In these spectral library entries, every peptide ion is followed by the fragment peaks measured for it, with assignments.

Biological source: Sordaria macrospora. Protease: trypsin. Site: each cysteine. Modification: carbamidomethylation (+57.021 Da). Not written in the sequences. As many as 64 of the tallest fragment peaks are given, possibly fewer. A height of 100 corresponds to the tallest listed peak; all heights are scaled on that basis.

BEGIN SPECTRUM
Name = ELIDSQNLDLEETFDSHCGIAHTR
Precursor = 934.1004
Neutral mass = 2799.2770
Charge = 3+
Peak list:
215.139;86 <a2>
225.122;15 <b2-H2O>
227.066;10
229.117;29
243.133;81 <b2>
245.076;43
276.166;13 <y2>
312.155;12
338.206;13 <b3-H2O>
358.160;32 <int(DLE)>
413.225;18 <y3>
453.234;10 <b4-H2O>
484.262;34 <y4>
558.254;11
560.235;12
654.367;23 <y6>
683.369;13
783.054;18
814.400;32 <y7>
886.901;10 <y15²⁺>
896.104;12
926.512;27
944.416;11 <y16²⁺>
951.453;15 <y8>
982.424;12
1038.487;58 <y9>
1063.523;12
1064.040;11
1092.052;18
1092.546;58
1114.495;22
1141.534;15
1153.509;22 <y10>
1166.048;17
1166.527;35
1173.557;12
1174.078;44
1215.046;23
1215.528;20
1224.041;71
1224.523;17
1267.680;37
1268.662;10
1300.575;17 <y11>
1301.578;22 <y11 13C>
1364.736;92
1401.630;23 <y12>
1403.613;9
1531.680;30
1642.684;11 <y14-NH3>
1659.687;12
1660.710;32
1773.799;57
1888.790;9
1888.822;100
1943.949;100
2001.903;64
2012.971;57
2098.923;23
2115.955;83
2225.994;27 <y19-NH3>
2243.979;16
2445.109;52
2559.146;41
END SPECTRUM
How sure: 99%

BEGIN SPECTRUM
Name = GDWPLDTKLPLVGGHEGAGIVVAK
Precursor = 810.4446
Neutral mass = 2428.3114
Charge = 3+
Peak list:
183.149;23 <int(PL-CO)>
187.087;7
200.139;12 <y2-H2O>
211.144;17 <int(PL)>
218.150;55 <y2>
301.798;20
317.218;31 <y3>
326.170;50 <int(PLD)>
341.124;18 <b3-H2O>
359.135;14 <b3>
416.287;15 <y4>
427.219;18 <int(PLDT)>
456.187;20 <b4>
458.259;11 <int(LDTK)>
555.312;26 <int(PLDTK)>
571.345;7
586.393;6 <y6>
650.388;22
668.395;45 <int(PLDTKL)>
684.291;5 <b6>
685.396;6
691.066;14 <y21³⁺>
691.402;78
702.400;17 <y15²⁺>
702.906;34
714.453;49 <y8>
747.752;11
753.429;21
759.451;24
765.452;6
778.380;13
804.778;5 <prec-NH3³⁺>
823.483;8
843.488;40 <y9>
873.508;7 <y18²⁺>
874.015;18
877.448;13
878.498;18
928.028;10
931.034;6 <y19²⁺>
931.536;24
951.473;12
977.591;16
980.555;24 <y10>
988.062;13
988.529;10
1008.020;20
1026.519;16 <b9>
1027.541;7
1036.082;10 <y21²⁺>
1036.595;43
1037.568;7 <y11>
1038.588;5
1048.549;5 <b21-NH3²⁺>
1057.551;22
1087.585;10
1094.597;87 <y12>
1107.103;5
1186.650;17 <y23²⁺>
1193.653;22 <y13>
1335.730;7 <b12>
1403.795;100 <y15>
1516.872;11 <y16>
1925.080;13
END SPECTRUM
How sure: 99%

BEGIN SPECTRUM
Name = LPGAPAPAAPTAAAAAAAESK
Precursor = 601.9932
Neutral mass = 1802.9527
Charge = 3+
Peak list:
129.102;12 <y1-H2O>
141.102;11 <int(AP-CO)>
143.081;15 <int(AA)>
147.112;8 <y1>
155.118;7
169.097;15 <int(AP)>
171.112;10 <int(PT-CO)>
175.118;9
181.097;23 <int(PT-H2O)>
183.112;7
196.393;9
199.107;10 <int(PT)>
200.139;46
201.087;12 <int(AE)>
214.118;10 <int(AAA)>
226.119;16 <int(PGA)>
228.133;19
234.144;21 <y2>
240.134;13 <int(APA)>
243.133;8
252.133;16 <int(APT-H2O)>
270.144;10 <int(APT)>
285.155;10 <int(AAAA)>
311.207;9 <a4>
314.173;14
337.186;7 <int(APAP)>
339.201;10 <b4>
341.181;8 <int(AAPT)>
345.177;9 <y3-H2O>
356.193;8
363.187;6 <y3>
394.209;16 <int(PGAPA)>
408.222;10 <int(PAPAA)>
434.228;17 <y4>
463.758;14
499.278;31
505.262;29 <y5>
507.292;21 <b6>
508.283;6
521.305;8
543.793;9
576.299;40 <y6>
633.332;9
647.334;57 <y7>
664.285;13
675.385;29 <b8>
718.371;52 <y8>
735.323;8
746.420;100 <b9>
789.410;39 <y9>
832.375;16
860.441;33 <y10>
926.505;26 <b11-H2O>
944.503;13 <b11>
961.496;16 <y11>
971.477;18
1015.545;25 <b12>
1040.532;12 <y12-H2O>
1058.537;13 <y12>
1078.511;6
1079.495;7
1085.551;10
1086.554;10
1149.531;8
END SPECTRUM
How sure: 99%

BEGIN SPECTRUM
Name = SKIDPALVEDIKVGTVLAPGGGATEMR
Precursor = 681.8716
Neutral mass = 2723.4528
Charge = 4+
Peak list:
212.103;3 <int(PGG)>
216.133;4 <b2>
240.133;3
282.181;1 <int(PAL)>
306.160;7 <y2>
329.218;2 <b3>
340.161;1 <int(PGGGA)>
379.144;4
397.207;1 <int(IDPA)>
444.247;9 <b4>
473.724;1 <y10²⁺>
485.308;2
536.249;3 <y4>
598.389;3
607.285;2 <y5>
612.332;6 <b6>
664.300;5 <y6>
669.426;3
721.328;16 <y7>
725.420;11 <b7>
738.407;1
774.936;2 <b15-H2O²⁺>
778.350;37 <y8>
797.473;1
824.485;8 <b8>
825.472;2
833.457;2
833.972;1
875.403;100 <y9>
946.431;4 <y10>
953.527;3 <b9>
1068.556;2 <b10>
1069.542;2
1145.618;1
1181.636;9 <b11>
1198.661;2
1309.719;1 <b12>
2263.822;1
END SPECTRUM
How sure: 99%

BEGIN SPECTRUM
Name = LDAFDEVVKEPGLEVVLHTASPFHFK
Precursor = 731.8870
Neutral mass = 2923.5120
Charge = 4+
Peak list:
201.113;34
229.118;79 <b2>
245.077;12 <int(DE)>
268.166;9 <int(PGL)>
294.180;16 <y2>
300.155;25 <b3>
301.789;7
334.139;11 <int(DAF)>
344.146;15 <int(DEV)>
392.144;8 <int(FDE)>
397.209;10 <int(EPGL)>
401.217;10
431.240;13 <y3>
463.185;9 <int(AFDE)>
527.266;7 <y9-H2O²⁺>
562.252;11 <b5>
661.317;7
675.364;24 <y5>
677.271;7
694.369;51
708.413;8
753.416;11
762.395;17 <y6>
788.760;8
798.426;8
806.384;15
827.107;19
833.433;33 <y7>
852.468;10
863.948;9
876.130;15
876.451;7
890.483;11
893.797;7
899.462;9 <y24³⁺>
899.807;40
900.124;13
906.961;11
907.468;34
918.452;15
919.467;20
932.149;13
934.475;68 <y8>
938.152;41
945.491;10 <y17-H2O²⁺>
954.492;13 <y17²⁺>
992.010;14
992.521;38
1033.476;10
1041.055;10
1053.518;12 <y9-H2O>
1068.075;7 <y19²⁺>
1068.582;24
1071.536;97 <y9>
1184.621;43 <y10>
1283.672;17 <y11>
1314.661;11
1382.754;7 <y12>
1466.789;7
1760.925;23 <y16-H2O>
1777.934;11
1778.964;100 <y16>
1925.995;8
2036.109;43 <y18>
END SPECTRUM
How sure: 99%

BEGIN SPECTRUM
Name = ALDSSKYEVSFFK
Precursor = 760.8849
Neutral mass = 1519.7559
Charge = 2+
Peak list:
110.070;5
120.081;96 <imm F>
129.103;69 <y1-H2O>
130.086;27 <y1-NH3>
136.076;8 <imm Y>
147.113;54 <y1>
157.134;98 <a2>
175.071;5 <int(SS)>
175.119;5
185.128;48 <b2>
196.834;5
203.066;9 <int(DS)>
216.134;15 <int(SK)>
229.118;9 <int(LD)>
235.108;7 <int(SF)>
272.089;6
276.170;12 <y2-H2O>
285.156;5 <int(SSK-H2O)>
293.114;5 <int(YE)>
294.181;69 <y2>
300.155;32 <b3>
303.168;6 <int(SSK)>
316.153;5 <int(LDS)>
342.166;6
343.125;5
387.189;10 <b4>
441.250;25 <y3>
456.210;9 <b5-H2O>
474.219;8 <b5>
524.282;4 <y8²⁺>
528.283;43 <y4>
567.794;5 <y9²⁺>
602.307;11 <b6>
607.307;5
611.311;29 <y10²⁺>
627.349;27 <y5>
659.820;6 <y11-H2O²⁺>
668.824;38 <y11²⁺>
694.339;6
710.319;7
725.369;13 <y12²⁺>
747.365;9 <b7-H2O>
751.880;16 <prec-H2O²⁺>
756.392;32 <y6>
765.376;13 <b7>
809.375;6
820.380;11
841.413;6
878.405;4
894.419;22 <b8>
901.445;7 <y7-H2O>
919.457;100 <y7>
993.486;19 <b9>
1043.465;6
1047.550;37 <y8>
1062.511;22 <b10-H2O>
1080.522;17 <b10>
1134.588;36 <y9>
1209.574;9 <b11-H2O>
1221.619;30 <y10>
1227.584;16 <b11>
1318.626;8 <y11-H2O>
1336.651;64 <y11>
1374.642;9
END SPECTRUM
How sure: 99%